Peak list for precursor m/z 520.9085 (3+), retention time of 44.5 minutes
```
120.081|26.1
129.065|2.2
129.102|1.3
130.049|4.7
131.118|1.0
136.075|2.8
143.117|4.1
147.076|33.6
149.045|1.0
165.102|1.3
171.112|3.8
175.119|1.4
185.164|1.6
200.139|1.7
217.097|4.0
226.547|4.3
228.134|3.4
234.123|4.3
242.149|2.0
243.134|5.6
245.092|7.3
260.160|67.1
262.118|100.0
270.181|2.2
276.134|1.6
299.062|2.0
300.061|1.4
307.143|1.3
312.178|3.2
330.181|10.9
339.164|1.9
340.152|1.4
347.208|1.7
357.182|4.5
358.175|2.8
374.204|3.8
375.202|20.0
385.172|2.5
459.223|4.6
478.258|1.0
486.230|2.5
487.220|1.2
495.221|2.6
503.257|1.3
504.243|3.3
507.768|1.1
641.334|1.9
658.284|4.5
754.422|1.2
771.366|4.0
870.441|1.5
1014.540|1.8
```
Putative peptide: GAEC(cam)EPYLTIDHR
How sure: moderate
Lower-ranked matches: none
Neutral mass: 1559.704 Da
Interpreted peaks: y2 312.178, immonium Y 136.075, b2 129.065, y5 641.334, y8 1014.540, y1 175.119, y6 754.422, y8^2 507.768

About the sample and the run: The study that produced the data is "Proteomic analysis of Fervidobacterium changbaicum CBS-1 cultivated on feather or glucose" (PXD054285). The sample comes from Fervidobacterium changbaicum. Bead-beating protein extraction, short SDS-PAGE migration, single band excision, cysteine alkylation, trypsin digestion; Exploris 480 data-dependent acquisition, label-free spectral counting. Protein digestion was performed with trypsin. What were the spectra measured on? Orbitrap Exploris 480.